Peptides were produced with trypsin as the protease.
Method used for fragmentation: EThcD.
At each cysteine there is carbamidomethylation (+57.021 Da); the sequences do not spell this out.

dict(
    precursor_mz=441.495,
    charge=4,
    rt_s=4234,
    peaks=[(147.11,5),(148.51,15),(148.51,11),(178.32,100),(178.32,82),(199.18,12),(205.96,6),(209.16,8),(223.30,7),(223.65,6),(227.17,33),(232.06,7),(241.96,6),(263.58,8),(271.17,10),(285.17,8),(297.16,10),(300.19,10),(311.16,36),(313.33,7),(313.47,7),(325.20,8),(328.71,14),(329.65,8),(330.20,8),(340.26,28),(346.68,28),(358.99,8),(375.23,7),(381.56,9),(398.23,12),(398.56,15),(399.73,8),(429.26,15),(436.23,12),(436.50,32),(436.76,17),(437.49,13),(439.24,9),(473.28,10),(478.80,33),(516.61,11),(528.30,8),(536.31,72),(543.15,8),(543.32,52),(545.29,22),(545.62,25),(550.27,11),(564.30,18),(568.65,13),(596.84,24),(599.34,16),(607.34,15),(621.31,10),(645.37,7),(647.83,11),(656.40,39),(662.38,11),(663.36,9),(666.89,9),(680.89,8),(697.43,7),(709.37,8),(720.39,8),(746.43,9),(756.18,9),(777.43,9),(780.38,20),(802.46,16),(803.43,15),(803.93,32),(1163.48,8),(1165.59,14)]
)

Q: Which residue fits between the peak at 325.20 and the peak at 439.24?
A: Observed difference: 114.04. Matching residue: asparagine (N). Residue mass: 114.04.

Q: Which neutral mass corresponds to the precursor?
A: The calculation (m/z − 1.00728) × 4 returns 1761.951 Da.

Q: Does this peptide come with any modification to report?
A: Negative.

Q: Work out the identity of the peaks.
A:
* 429.26 = y7++
* 478.80 = y8++
* 536.31 = y9++
* 381.56 = y10+++
* 607.34 = y11++
* 300.19 = z5++
* 528.30 = z9++
* 599.34 = z11++
* 663.36 = z12++
* 720.39 = z13++
* 550.27 = b5
* 621.31 = b6
* 311.16 = b6++
* 346.68 = b7++
* 325.20 = c3
* 439.24 = c4
* 709.37 = c7
* 1165.59 = c11
* 803.43 = c15++
* 662.38 = y12-H2O++

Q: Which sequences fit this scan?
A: GHLNQAADVLEQAIKR (99%)

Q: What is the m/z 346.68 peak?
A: m/z 346.68 is assigned as b7++, that is, the first 7 residues (GHLNQAA), charge 2+.